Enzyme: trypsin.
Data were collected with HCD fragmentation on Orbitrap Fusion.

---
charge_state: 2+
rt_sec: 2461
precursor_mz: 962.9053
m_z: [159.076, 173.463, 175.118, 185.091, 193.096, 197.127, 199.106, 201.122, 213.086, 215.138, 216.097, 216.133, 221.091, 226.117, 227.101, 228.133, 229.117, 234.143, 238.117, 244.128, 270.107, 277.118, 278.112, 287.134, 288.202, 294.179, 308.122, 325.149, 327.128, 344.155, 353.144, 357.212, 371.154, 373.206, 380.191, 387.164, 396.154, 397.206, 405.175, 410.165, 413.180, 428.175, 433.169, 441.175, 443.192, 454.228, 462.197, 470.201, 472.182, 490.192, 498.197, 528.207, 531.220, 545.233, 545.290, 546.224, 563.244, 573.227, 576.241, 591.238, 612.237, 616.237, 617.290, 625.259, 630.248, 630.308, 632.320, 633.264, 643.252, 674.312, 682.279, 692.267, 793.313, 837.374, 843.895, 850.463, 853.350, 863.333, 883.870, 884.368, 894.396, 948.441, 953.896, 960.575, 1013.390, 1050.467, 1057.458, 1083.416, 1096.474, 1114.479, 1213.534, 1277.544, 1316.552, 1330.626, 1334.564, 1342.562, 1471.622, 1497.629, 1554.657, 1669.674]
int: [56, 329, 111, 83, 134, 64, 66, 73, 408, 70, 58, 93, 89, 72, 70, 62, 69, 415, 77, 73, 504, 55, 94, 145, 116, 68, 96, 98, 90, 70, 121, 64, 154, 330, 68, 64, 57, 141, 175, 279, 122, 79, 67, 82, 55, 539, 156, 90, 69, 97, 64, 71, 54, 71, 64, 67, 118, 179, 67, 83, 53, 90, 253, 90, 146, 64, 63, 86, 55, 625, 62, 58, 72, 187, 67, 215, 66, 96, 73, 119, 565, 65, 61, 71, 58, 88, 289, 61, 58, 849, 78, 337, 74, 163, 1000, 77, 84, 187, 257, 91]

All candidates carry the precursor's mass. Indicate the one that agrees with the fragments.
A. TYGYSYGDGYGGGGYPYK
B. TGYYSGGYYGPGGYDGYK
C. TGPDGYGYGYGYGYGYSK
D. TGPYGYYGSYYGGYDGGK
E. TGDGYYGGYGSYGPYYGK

C
Compare the matched b and y ions: 0 for A, 2 for B, 19 for C, 3 for D and 2 for E.

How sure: 0.99
Fragment annotation:
| m/z | ion |
|---|---|
| 1334.564 | y12 |
| 1114.479 | y10 |
| 674.312 | y6 |
| 894.396 | y8 |
| 454.228 | y4 |
| 270.107 | GPD internal |
| 234.143 | y2 |
| 213.086 | PD internal |
| 1277.544 | y11 |
| 1057.458 | y9 |
| 410.165 | b5-H2O |
| 1554.657 | y14 |
| 617.290 | y5 |
| 837.374 | y7 |
| 1497.629 | y13 |
| 573.227 | b6-H2O |
| 371.154 | b4 |
| 630.248 | b7-H2O |
| 397.206 | y3 |
| 193.096 | GY-CO internal |
| 353.144 | b4-H2O |
| 884.368 | y16²⁺ iso1 |
| 563.244 | a6 |
| 490.192 | PDGYG internal |
| 308.122 | GYS internal |
| 278.112 | GYG internal |
| 216.133 | y2-H2O |
| 1669.674 | y15 |
| 327.128 | GPDG internal |
| 221.091 | GY internal |
| 591.238 | b6 |
| 185.091 | PD-CO internal |
| 441.175 | GYGY internal |
| 428.175 | b5 |
| 238.117 | b3-H2O |
| 1316.552 | y12-H2O |
| 883.870 | y16²⁺ |
| 793.313 | b8-H2O |
| 433.169 | PDGY internal |
| 228.133 | a3 |
| 953.896 | precursor-H2O²⁺ |
| 1013.390 | b10-H2O |
| 1096.474 | y10-H2O |
| 159.076 | b2 |